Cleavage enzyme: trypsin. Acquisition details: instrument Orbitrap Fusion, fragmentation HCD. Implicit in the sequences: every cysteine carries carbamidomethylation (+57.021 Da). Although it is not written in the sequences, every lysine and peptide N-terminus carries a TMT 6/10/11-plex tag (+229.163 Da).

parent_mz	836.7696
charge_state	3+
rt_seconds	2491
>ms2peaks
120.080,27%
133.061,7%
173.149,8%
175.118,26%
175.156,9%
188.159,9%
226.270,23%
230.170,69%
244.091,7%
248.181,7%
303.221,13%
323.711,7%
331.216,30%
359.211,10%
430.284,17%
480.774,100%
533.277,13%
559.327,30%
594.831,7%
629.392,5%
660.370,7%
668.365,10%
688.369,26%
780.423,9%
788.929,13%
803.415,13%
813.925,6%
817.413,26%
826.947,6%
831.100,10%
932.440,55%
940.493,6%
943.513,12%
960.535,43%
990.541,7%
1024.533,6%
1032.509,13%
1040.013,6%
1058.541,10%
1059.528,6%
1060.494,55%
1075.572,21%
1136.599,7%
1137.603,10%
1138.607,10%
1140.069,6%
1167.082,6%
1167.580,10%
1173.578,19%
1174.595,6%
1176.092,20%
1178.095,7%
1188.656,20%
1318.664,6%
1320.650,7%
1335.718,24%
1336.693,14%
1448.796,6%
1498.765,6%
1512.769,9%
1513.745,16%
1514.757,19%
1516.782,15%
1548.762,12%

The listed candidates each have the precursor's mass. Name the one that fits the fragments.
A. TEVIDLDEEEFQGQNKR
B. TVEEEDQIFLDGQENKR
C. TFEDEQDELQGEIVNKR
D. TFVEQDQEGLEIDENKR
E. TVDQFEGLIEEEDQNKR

Result: B, TVEEEDQIFLDGQENKR. Tally of matched b and y ions: 5 for A, 23 for B, 4 for C, 5 for D and 7 for E.

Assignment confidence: very strong, 99%
Annotation:
mz,ion
120.08,Imm-F
175.12,y_1
230.17,intact tag
244.09,int. DQ
303.22,a_1
323.71,y_3(2+)
331.22,b_1
430.28,b_2
480.77,y_6(2+)
559.33,b_3
594.83,y_8(2+)
629.39,y_3-17
660.37,a_4
668.37,y_9(2+)
688.37,b_4
780.42,y_11-17(2+)
788.93,y_11(2+)
817.41,b_5
831.10,parent-17(3+)
932.44,b_6
943.51,y_6-17
960.54,y_6
1032.51,a_7
1040.01,y_15(2+)
1058.54,y_7-17
1060.49,b_7
1075.57,y_7
1167.58,b_16(2+)
1173.58,b_8
1188.66,y_8
1320.65,b_9
1335.72,y_9
1448.80,y_10
1548.76,b_11